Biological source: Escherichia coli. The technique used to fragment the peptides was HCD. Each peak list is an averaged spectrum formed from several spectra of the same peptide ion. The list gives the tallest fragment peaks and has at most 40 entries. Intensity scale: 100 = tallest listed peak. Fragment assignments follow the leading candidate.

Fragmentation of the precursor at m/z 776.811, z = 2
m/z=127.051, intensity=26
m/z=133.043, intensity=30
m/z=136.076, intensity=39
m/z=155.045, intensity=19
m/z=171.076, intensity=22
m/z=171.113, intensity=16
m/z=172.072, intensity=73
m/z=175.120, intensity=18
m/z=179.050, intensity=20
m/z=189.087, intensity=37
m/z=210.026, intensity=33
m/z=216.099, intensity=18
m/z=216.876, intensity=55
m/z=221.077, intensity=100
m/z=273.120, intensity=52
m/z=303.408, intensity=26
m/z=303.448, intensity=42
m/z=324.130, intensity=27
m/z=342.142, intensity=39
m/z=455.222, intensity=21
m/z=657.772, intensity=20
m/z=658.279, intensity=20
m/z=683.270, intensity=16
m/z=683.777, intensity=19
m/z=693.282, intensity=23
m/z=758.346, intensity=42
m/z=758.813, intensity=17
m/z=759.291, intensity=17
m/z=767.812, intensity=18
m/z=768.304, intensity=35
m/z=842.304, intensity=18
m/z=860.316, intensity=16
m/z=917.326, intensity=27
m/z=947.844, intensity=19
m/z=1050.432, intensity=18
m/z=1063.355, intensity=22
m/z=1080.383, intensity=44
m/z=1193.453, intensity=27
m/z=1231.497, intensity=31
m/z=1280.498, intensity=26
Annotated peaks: 221.077 (y2) | 917.326 (y8) | 1080.383 (y9) | 1193.453 (y10) | 1280.498 (y11) | 172.072 (b2) | 273.120 (b3) | 1231.497 (b11) | 1063.355 (y9-NH3) | 155.045 (b2-NH3) | 342.142 (b4-H2O) | 455.222 (b5-H2O) | 657.772 (b12-H2O++) | 767.812 (p-H2O++) | 768.304 (p-NH3++) | 171.076 (internal TS-H2O) | 189.087 (internal TS) | 216.099 (internal NT) | 136.076 (imm(Y)) | 658.279 (b12-H2O++ M+1)
Candidate: GNTSLYDHNDNTSD [near certain, 99%]
Modified residues: none
Monoisotopic mass: 1551.6074 Da
Order not shown by the fragments: G1-N2, D7-N11, S13-D14